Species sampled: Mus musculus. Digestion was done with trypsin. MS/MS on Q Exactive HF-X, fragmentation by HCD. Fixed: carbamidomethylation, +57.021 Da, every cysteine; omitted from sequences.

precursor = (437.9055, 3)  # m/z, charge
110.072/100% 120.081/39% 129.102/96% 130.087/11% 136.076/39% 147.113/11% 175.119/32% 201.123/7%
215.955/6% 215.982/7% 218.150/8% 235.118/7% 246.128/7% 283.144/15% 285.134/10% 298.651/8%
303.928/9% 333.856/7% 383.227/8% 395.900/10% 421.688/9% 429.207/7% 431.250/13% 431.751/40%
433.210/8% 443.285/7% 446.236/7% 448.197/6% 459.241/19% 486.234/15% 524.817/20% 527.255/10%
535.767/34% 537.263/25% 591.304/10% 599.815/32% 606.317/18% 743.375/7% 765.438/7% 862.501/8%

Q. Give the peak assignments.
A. 175.119 y1, 606.317 y4, 743.375 y5, 486.234 y7++, 535.767 y8++, 599.815 y9++, 527.255 y8-NH3++, 591.304 y9-NH3++, 285.134 internal HF, 110.072 imm(H), 120.081 imm(F)

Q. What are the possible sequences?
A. IKVNNHFFHR - 0.90

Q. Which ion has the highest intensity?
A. Ion: imm(H). m/z: 110.072. Corresponds to the immonium ion of histidine.

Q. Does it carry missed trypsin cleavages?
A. The sequence shows 1: after K2.